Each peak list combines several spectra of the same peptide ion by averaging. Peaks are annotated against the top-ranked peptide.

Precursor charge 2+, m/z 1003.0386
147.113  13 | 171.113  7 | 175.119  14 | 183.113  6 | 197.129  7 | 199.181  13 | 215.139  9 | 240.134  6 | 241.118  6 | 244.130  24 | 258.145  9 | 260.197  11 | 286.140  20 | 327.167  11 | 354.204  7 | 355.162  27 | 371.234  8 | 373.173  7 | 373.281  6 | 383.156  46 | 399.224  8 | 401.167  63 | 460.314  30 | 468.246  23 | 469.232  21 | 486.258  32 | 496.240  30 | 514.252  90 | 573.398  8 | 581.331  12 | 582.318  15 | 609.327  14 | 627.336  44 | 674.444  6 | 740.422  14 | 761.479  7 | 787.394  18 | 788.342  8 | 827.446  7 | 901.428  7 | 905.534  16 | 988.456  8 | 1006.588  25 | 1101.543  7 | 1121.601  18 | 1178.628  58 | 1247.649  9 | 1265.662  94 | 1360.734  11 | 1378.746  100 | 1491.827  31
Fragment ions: 147.11 y1+, 260.20 y2+, 373.28 y3+, 460.31 y4+, 573.40 y5+, 674.44 y6+, 761.48 y7+, 905.53 y9+, 1006.59 y10+, 1121.60 y11+, 1178.63 y12+, 1265.66 y13+, 1378.75 y14+, 1491.83 y15+, 286.14 b3+, 401.17 b4+, 514.25 b5+, 627.34 b6+, 740.42 b7+, 827.45 b8+, 1247.65 y13-H2O+, 1360.73 y14-H2O+, 383.16 b4-H2O+, 496.24 b5-H2O+, 609.33 b6-H2O+, 258.15 a3+, 373.17 a4+, 486.26 a5+, 171.11 internal GL, 197.13 internal TI-H2O, 215.14 internal TI, 371.23 internal ILSG, 399.22 internal GLDL
Proposed sequence: N[Deamidated]GLDLILSGDTGSSTISLLK
Confidence in the match: high, 99%
Elemental formula: C86H149N21O33
Calculated mass: 2004.0627 Da
Share of listed intensity explained: 79%
Protein's organism: Escherichia coli
Order not fixed by the main ion series: N1-L3, G12-S13

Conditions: In terms of species, the sample is from Escherichia coli. The fragments were produced by HCD.